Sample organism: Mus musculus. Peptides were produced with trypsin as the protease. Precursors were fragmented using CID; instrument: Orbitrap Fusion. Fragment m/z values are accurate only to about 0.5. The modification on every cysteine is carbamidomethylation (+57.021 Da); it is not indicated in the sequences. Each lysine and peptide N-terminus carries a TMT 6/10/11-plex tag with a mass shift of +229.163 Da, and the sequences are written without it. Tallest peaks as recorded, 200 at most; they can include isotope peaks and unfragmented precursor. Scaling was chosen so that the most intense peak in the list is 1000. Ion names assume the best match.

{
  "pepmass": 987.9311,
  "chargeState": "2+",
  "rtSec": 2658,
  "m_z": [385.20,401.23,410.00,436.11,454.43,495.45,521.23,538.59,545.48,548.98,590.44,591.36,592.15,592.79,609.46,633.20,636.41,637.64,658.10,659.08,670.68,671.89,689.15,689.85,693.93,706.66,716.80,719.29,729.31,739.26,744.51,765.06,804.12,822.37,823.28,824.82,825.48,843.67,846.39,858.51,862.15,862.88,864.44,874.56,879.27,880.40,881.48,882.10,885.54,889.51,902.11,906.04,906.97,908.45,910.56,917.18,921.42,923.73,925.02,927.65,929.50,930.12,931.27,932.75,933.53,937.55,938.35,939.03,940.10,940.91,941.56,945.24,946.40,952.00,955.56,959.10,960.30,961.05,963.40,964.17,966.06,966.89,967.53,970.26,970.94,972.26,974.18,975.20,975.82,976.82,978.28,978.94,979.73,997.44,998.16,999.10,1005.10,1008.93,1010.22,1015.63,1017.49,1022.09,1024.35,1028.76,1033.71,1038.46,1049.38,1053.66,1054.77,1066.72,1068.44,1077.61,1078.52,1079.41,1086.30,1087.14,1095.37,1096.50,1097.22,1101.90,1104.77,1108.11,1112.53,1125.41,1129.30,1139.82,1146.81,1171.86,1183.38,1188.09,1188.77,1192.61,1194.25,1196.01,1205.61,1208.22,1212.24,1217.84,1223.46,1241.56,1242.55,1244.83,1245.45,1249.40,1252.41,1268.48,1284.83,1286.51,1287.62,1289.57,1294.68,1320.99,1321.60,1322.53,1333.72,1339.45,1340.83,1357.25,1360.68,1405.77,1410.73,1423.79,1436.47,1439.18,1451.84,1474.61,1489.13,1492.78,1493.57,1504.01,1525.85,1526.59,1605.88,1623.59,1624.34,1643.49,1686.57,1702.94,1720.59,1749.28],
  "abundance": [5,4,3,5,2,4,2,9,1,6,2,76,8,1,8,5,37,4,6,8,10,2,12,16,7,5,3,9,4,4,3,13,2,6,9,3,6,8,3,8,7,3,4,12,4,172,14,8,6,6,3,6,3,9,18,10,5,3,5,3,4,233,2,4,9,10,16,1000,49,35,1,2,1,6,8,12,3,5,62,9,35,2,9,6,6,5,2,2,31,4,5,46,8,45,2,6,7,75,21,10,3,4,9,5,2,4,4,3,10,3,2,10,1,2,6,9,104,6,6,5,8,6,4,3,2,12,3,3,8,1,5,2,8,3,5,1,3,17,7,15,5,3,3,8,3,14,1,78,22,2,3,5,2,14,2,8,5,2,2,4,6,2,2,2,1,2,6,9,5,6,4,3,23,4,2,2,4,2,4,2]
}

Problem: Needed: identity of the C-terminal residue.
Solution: That is arginine (R).

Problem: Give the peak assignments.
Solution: 1095.37 [y9] | 636.41 [b3] | 880.40 [b5] | 1286.51 [b9] | 591.36 [y5-H3PO4] | 997.44 [y9-H3PO4] | 1605.88 [b12-H3PO4] | 939.03 [precursor-H3PO4^2+] | 978.94 [precursor-H2O^2+] | 881.48 [b5 isotope] | 1096.50 [y9 isotope] | 1287.62 [b9 isotope]

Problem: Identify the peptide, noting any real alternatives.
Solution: YQDEDGPHDHS[Phospho]LPR (very high)

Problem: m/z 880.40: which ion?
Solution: m/z: 880.40 | Ion: b5 | Description: the first 5 residues (YQDED), charge 1+

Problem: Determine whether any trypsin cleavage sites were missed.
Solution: No missed cleavages.